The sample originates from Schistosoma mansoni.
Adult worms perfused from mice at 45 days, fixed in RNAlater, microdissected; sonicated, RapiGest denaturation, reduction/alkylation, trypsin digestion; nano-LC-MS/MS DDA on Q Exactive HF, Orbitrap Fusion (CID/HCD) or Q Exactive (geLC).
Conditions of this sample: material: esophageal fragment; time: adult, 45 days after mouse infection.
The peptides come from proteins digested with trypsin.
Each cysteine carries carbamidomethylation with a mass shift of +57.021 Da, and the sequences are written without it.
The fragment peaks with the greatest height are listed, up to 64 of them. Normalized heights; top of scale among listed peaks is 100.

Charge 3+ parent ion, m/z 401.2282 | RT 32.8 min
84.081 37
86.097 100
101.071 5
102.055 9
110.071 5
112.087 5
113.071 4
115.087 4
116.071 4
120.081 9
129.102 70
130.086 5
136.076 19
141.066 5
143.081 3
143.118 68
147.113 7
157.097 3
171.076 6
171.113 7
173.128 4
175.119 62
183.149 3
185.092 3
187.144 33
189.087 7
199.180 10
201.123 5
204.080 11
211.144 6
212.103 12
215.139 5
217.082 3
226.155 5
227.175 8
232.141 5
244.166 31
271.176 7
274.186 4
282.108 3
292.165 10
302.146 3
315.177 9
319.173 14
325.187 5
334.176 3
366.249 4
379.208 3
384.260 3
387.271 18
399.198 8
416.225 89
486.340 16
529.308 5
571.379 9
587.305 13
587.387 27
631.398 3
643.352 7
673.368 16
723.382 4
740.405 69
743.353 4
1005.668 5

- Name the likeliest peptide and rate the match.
  GLYKPNLPSGR, 0.99

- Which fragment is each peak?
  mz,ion
175.119,y_1
232.141,y_2
319.173,y_3
416.225,y_4
529.308,y_5
643.352,y_6
740.405,y_7
171.113,b_2
334.176,b_3
673.368,b_6
302.146,y_3-NH3
399.198,y_4-NH3
723.382,y_7-NH3
143.118,a_2
157.097,int. PS-CO
183.149,int. LP-CO
185.092,int. PS
211.144,int. LP
212.103,int. PN
226.155,int. KP
292.165,int. YK
325.187,int. PNL
84.081,Imm-K-NH3
86.097,Imm-L/I
112.087,Imm-R-NH3
136.076,Imm-Y